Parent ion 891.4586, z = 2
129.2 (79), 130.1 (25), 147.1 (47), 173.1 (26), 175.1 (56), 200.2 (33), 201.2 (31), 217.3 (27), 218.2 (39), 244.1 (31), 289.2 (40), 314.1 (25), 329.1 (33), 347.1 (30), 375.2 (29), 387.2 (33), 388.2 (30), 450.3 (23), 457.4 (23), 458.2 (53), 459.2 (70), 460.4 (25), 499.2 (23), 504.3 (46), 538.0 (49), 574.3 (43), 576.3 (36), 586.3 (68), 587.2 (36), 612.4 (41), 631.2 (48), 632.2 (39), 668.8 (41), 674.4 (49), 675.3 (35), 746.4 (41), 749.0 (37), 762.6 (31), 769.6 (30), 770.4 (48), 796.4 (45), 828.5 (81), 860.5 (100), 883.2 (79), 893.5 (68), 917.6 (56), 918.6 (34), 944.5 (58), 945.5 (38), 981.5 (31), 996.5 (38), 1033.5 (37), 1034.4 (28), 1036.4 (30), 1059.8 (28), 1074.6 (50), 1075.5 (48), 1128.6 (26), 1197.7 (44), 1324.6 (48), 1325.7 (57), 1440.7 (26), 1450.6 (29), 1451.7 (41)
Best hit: KDVDGAYMTKVDLQAK
Match confidence: very strong, 99%
PTMs: none
Calculated mass: 1780.9029 Da
Precursor mass error: -0.2 ppm
Matched intensity: 22%
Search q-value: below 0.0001
Protein's organism: Homo sapiens
Measured neutral mass: 1780.903 Da
Order taken from the database: K1-D2, V3-D4, G5-A6, M8-T9, K10-V11, L13-Q14
Peak annotations: y1-18 129.2; y1 147.1; y2 218.2; b2 244.1; b4 458.2; y4 459.2; y5 574.3; b6 586.3; b9 981.5; y9 1033.5; y9 isotope 1034.4; y12 1324.6

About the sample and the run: Digest: trypsin. Precursors were fragmented using HCD; instrument: Orbitrap Fusion. Fragment masses are of low resolution, good to about 0.5 m/z.